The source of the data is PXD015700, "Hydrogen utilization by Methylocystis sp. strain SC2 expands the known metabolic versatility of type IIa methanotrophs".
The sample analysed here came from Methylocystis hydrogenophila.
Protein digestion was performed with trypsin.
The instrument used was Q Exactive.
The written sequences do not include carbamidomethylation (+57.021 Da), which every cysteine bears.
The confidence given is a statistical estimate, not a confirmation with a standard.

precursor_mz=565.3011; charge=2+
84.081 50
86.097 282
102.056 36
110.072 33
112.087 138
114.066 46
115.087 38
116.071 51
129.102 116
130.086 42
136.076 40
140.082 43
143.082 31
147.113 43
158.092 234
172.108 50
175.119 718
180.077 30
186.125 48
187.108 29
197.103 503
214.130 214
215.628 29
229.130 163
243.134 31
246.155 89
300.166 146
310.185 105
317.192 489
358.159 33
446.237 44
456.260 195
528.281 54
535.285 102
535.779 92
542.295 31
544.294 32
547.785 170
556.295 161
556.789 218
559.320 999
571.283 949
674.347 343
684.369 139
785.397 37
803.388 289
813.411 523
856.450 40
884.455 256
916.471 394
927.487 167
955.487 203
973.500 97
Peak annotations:
y1 +R 175.119
y2 +A 246.155
y3 +A 317.192
y4 +E 446.237
y5 +L 559.320
y6 +D 674.347
y7 +E 803.388
y8 +L 916.471
b2 +GR 214.130
b4 +LE 456.260
b5 +D 571.283
b6 +L 684.369
b7 +E 813.411
b8 +A 884.455
b9 +A 955.487
y1-NH3 158.092
y2-NH3 229.130
y3-NH3 300.166
y5-NH3 542.295
y9-NH3(2+) 528.281
b2-NH3 197.103
b3-NH3 310.185
a8 856.450
a9 927.487
p-H2O(2+) 556.295
p-NH3(2+) 556.789
int(AA-CO) 115.087
int(AA) 143.082
int(LE) 243.134
int(LED) 358.159
imm. L/I 86.097
imm. E 102.056
imm. R-NH3 112.087
First choice: GRLEDLEAAR 99%
Modified residues: none
Chemical formula: C46H80N16O17
Backbone bonds with an ion: 8 of 9
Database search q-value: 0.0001
Observed mass: 1128.588 Da
Order taken from the database: G1-R2